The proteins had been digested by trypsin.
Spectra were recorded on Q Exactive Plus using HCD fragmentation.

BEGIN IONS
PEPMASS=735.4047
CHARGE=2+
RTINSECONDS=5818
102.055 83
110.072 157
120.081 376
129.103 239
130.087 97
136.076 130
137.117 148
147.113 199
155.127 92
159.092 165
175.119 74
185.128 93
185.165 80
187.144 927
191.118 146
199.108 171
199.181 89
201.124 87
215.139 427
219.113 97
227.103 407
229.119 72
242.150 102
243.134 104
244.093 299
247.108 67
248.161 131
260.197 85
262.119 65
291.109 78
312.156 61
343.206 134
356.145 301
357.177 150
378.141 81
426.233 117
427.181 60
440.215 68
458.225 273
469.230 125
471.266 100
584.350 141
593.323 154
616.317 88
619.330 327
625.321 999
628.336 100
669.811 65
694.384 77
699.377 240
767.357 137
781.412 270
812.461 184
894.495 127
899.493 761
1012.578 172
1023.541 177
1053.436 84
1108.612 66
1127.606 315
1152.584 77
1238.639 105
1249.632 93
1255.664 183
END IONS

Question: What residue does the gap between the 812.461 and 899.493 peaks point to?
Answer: The gap comes to 87.032. The residue that fits is serine (S), residue mass 87.032.

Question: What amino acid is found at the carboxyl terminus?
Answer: Lysine (K).

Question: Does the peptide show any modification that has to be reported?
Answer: Yes, list a heavy SILAC label on K13.

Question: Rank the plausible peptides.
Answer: TLQDISLDLQSTK[+8.0142] (prob. 0.99)

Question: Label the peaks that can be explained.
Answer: 155.127: y1; 343.206: y3; 471.266: y4; 584.350: y5; 699.377: y6; 812.461: y7; 899.493: y8; 1012.578: y9; 1255.664: y11; 628.336: y11^2; 215.139: b2; 458.225: b4; 1127.606: b10; 137.117: y1-H2O; 1238.639: y11-NH3; 619.330: y11-H2O^2; 440.215: b4-H2O; 187.144: a2; 357.177: internal LQD

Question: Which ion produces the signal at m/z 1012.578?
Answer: m/z 1012.578 represents y9, namely the last 9 residues (ISLDLQSTK), charge 1+.

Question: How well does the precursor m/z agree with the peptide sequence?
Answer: A theoretical m/z of 735.4005 puts the error at +5.7 ppm.